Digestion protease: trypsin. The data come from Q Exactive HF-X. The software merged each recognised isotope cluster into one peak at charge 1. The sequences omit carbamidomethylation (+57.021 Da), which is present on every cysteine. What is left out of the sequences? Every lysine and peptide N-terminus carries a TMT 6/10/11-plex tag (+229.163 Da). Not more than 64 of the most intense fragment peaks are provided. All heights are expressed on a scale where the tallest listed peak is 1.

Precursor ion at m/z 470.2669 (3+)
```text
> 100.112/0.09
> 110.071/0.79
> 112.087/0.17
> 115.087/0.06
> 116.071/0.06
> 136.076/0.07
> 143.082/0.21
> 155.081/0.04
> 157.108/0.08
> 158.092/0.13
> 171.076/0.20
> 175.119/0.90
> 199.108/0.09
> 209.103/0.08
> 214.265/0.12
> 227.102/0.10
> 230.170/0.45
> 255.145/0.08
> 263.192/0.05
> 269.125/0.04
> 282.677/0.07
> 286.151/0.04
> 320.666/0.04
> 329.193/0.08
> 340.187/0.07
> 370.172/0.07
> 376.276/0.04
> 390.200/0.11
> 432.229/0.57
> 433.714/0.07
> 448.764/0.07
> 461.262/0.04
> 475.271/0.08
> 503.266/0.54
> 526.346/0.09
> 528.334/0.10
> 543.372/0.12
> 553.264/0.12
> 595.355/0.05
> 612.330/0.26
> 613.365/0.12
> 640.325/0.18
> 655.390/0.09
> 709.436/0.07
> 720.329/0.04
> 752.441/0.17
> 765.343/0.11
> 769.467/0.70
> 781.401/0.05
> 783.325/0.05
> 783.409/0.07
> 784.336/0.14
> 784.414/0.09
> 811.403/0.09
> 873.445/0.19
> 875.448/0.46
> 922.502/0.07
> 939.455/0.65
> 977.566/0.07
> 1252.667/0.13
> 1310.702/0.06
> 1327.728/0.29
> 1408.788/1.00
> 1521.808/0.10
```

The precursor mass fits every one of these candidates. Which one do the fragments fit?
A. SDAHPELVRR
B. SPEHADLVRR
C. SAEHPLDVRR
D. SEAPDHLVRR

Answer: A
Matched ions (b and y): 9 for A, 3 for B, 1 for C and 3 for D.

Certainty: 0.99
Fragment matches:
175.119	y1
543.372	y4
769.467	y6
977.566	y8
432.229	b2
503.266	b3
640.325	b4
320.666	b4 2+
433.714	b6 2+
157.108	y1-H2O
158.092	y1-NH3
526.346	y4-NH3
655.390	y5-NH3
752.441	y6-NH3
475.271	a3
612.330	a4
1408.788	precursor
340.187	internal PEL
595.355	internal PELVR
110.071	imm. H
112.087	imm. R-NH3
230.170	tag ion